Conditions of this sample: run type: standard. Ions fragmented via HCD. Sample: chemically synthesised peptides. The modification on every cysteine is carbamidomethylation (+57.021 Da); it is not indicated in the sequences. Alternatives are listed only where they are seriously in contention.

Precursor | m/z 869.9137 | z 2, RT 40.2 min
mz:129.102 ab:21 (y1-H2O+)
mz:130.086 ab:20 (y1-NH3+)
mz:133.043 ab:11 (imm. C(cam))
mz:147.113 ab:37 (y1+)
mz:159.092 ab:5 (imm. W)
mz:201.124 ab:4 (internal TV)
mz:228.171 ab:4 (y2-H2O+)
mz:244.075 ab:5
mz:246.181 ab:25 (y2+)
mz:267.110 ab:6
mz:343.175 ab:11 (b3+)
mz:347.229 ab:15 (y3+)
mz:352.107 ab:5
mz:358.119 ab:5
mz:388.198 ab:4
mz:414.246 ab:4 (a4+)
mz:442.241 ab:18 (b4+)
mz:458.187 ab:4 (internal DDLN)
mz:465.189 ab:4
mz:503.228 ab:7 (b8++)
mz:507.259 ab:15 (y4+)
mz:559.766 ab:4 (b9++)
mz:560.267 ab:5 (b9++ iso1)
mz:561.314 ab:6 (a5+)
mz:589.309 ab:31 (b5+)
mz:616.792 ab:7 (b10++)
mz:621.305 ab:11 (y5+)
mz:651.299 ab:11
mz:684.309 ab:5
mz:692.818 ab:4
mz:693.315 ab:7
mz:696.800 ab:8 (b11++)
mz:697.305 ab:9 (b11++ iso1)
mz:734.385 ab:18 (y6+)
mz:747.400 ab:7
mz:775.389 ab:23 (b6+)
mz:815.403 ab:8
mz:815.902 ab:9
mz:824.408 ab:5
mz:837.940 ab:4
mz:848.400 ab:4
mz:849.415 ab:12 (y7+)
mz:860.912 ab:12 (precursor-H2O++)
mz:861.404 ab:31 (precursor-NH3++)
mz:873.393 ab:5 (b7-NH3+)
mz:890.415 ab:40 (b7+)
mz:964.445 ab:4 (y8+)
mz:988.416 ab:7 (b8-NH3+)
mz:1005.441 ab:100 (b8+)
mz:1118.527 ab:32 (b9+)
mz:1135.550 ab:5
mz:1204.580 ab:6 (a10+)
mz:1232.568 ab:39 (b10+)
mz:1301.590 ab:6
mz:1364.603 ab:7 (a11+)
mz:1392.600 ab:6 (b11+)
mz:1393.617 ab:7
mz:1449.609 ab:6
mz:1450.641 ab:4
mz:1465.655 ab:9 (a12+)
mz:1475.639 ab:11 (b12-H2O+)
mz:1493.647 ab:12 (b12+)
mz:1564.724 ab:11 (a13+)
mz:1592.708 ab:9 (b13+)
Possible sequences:
1) RGEVFWDDLNCTVK, confident
Mods: only the fixed ones; Calculated monoisotopic mass: 1737.8145 Da; Precursor error: -0.9 ppm; Measured neutral mass: 1737.813 Da; Order not shown by the fragments: R1-E3